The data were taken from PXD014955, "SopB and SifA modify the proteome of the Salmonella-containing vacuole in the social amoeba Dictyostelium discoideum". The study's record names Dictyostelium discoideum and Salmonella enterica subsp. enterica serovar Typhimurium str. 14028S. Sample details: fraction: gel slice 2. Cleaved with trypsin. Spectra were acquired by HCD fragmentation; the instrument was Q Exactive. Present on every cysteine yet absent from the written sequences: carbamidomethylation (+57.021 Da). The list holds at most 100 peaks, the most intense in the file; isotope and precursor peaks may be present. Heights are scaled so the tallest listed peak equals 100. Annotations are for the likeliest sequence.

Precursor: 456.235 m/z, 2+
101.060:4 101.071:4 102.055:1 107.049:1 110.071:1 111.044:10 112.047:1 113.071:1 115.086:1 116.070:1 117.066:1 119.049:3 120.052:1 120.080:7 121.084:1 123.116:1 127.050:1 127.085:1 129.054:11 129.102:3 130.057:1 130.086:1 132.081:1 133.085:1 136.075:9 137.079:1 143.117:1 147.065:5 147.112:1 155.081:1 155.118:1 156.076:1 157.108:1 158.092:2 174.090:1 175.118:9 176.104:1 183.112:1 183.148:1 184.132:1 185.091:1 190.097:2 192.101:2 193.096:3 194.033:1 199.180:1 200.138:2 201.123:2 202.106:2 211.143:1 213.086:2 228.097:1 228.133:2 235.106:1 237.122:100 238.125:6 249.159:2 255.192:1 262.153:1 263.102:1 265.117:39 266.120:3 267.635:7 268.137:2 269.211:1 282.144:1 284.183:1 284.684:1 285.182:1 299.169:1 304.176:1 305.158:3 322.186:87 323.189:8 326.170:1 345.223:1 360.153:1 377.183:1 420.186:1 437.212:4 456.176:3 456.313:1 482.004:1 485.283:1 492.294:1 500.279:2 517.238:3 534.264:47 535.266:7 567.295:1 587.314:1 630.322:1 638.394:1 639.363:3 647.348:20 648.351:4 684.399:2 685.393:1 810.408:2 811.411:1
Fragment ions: 175.118: y1 | 322.186: y2 | 437.212: y3 | 534.264: y4 | 267.635: y4²⁺ | 647.348: y5 | 810.408: y6 | 265.117: b2 | 157.108: y1-H2O | 158.092: y1-NH3 | 304.176: y2-H2O | 305.158: y2-NH3 | 420.186: y3-NH3 | 517.238: y4-NH3 | 630.322: y5-NH3 | 237.122: a2 | 183.148: int(IP-CO) | 185.091: int(PD-CO) | 211.143: int(IP) | 213.086: int(PD) | 235.106: int(DF-CO) | 263.102: int(DF) | 326.170: int(IPD) | 360.153: int(PDF) | 120.080: imm F | 136.075: imm Y | 121.084: imm F isotope | 137.079: imm Y isotope | 238.125: a2 isotope | 266.120: b2 isotope | 268.137: y4²⁺ isotope | 323.189: y2 isotope | 535.266: y4 isotope | 648.351: y5 isotope | 811.411: y6 isotope
Best candidate: TYIPDFR (99%)
PTMs: none | Monoisotopic mass: 910.4549 Da | Matched intensity: 80% | Backbone bonds with an ion: 6 of 6 | Taxon: Dictyostelium discoideum | Order not shown by the fragments: none